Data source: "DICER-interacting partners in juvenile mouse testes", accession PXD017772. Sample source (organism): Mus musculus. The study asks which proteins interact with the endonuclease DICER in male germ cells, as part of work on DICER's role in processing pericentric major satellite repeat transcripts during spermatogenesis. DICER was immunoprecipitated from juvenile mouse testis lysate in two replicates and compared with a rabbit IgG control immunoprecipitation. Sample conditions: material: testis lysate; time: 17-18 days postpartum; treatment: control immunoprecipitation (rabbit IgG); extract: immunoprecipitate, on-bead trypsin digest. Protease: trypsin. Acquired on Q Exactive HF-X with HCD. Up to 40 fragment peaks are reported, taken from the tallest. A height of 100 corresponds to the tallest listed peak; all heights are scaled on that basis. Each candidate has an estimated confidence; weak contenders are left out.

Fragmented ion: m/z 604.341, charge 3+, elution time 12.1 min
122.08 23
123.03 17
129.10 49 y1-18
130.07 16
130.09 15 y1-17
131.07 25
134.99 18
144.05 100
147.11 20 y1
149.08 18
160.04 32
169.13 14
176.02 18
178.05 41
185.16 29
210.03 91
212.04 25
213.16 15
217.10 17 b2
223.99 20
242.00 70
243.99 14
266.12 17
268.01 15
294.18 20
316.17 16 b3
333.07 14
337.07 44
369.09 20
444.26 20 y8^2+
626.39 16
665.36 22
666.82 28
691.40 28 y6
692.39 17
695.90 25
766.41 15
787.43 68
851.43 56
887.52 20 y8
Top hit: LCVLHEKTPVSEKVTK
Chance of being right: 0.90
PTMs: none
Explained intensity: 16%
Bonds covered: 5 of 15
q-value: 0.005
Protein match: Albumin (ALB, P02769)
Residues: 483-498
Order not shown by the fragments: L1-C2, L4-T8, P9-V10, S11-T15